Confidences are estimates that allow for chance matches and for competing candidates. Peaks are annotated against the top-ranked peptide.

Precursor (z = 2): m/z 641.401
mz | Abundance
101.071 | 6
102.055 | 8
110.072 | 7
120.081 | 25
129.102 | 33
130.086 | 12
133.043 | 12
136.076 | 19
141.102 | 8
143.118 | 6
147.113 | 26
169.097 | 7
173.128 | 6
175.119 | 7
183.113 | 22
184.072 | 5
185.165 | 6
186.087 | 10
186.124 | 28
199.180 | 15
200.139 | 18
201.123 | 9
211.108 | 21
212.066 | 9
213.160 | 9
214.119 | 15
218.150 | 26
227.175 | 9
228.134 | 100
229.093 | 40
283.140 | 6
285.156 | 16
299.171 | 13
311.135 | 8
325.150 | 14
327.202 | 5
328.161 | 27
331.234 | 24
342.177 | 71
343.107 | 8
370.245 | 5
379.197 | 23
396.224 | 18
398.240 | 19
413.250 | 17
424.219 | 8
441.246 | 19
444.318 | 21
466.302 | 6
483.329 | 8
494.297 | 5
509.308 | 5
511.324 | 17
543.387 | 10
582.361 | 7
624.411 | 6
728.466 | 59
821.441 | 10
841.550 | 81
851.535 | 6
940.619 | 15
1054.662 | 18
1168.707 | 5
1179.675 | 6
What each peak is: y1 +K = 147.113, y2 +A = 218.150, y3 +L = 331.234, y4 +L = 444.318, y5 +V = 543.387, y7 +GQ = 728.466, y8 +L = 841.550, y9 +V = 940.619, y10 +N = 1054.662, y11 +N = 1168.707, b2 +IN = 228.134, b3 +N = 342.177, b4 +V = 441.246, y1-18 = 129.102, y1-17 = 130.086, y2-17 = 201.123, b2-17 = 211.108, b3-17 = 325.150, b4-17 = 424.219, a2 = 200.139, a4 = 413.250, VL-28 internal = 185.165, GQ internal = 186.087, NV-28 internal = 186.124, LL-28 internal = 199.180, VL internal = 213.160, NV internal = 214.119, LL internal = 227.175, NN internal = 229.093, GQV internal = 285.156, LGQ internal = 299.171, NVL internal = 327.202, NNV internal = 328.161, VLGQ internal = 398.240, immonium Q = 101.071
Candidate: INNVLGQVLLAK (prob. 0.99)
Mods: none
Molecular formula: C58H104N16O16
Monoisotopic mass: 1280.7816 Da
Intensity explained: 74%
Cleavages seen: 10 of 11

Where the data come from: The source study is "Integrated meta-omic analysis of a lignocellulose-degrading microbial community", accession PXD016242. Recorded for this sample: organism: SEM1b microbial consortium (Ruminiclostridium thermocellum, Coprothermobacter proteolyticus, Methanothermobacter thermautotrophicus and others); material: cells from culture; medium: spruce cellulose medium; time: 23 h. The peptides result from digestion with trypsin. Instrument and fragmentation method: Q Exactive, HCD.